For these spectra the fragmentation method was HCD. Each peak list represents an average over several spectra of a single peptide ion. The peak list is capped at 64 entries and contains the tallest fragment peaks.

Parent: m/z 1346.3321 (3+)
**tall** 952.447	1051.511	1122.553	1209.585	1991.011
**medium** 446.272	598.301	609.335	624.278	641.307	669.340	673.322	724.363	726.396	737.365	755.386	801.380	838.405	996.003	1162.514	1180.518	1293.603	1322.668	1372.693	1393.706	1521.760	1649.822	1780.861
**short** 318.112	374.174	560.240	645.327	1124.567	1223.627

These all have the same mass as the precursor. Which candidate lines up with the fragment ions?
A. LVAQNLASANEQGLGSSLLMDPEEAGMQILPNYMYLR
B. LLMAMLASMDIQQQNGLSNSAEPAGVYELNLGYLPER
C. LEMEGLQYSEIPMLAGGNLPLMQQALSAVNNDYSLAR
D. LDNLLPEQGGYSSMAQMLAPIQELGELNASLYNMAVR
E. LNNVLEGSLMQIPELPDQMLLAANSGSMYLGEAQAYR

C - LEMEGLQYSEIPMLAGGNLPLMQQALSAVNNDYSLAR.

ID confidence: confident
Peak labels: 318.112 (internal-MEG) | 374.174 (b3) | 446.272 (y4) | 560.240 (b5) | 598.301 (internal-PLMQQ) | 609.335 (y5) | 645.327 (a6) | 669.340 (internal-PLMQQA) | 673.322 (b6) | 724.363 (y6) | 801.380 (b7) | 838.405 (y7) | 952.447 (y8) | 996.003 (y18++) | 1122.553 (y10) | 1162.514 (b10-H2O) | 1180.518 (b10) | 1209.585 (y11) | 1293.603 (b11) | 1322.668 (y12) | 1372.693 (y26++) | 1393.706 (y13) | 1521.760 (y14) | 1649.822 (y15) | 1780.861 (y16) | 1991.011 (y18)